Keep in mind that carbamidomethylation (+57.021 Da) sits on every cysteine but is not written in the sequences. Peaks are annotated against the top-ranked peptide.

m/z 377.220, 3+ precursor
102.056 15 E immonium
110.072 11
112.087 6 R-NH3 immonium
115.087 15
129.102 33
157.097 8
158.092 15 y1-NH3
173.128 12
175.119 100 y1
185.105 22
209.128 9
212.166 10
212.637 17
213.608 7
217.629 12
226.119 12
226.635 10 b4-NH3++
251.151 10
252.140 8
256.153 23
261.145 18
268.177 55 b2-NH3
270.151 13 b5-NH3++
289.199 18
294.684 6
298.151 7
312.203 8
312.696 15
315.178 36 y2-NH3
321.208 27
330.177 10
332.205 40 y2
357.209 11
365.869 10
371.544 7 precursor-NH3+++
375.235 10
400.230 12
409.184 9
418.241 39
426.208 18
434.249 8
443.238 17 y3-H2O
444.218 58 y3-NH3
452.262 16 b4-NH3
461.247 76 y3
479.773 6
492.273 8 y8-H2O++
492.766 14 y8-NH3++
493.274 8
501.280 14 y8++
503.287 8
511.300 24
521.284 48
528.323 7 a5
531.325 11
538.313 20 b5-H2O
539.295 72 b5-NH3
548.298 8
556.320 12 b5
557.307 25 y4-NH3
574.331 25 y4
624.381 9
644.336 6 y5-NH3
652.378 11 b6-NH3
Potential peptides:
  KRPSSLER[Deamidated]R | 90%
Mods: citrullination on R8
Chemical formula: C46H84N18O15
Backbone bonds with an ion: 5 of 8
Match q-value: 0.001
Protein match: Filaggrin (FLG, P20930)
Neutral mass: 1128.638 Da
Residues the ladder does not order: R2-S5

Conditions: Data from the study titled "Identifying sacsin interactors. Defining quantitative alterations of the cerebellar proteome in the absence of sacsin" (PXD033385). The study covers Homo sapiens and Mus musculus. Sample conditions: strain: SH-SY5Y; material: SH-SY5Y cells differentiated into neurons; genotype: SACS knockout; treatment: anti-sacsin immunoprecipitation; extract: sacsin immunoprecipitation eluate; method: Q Exactive HF. Protease used: trypsin. Fragmentation: HCD.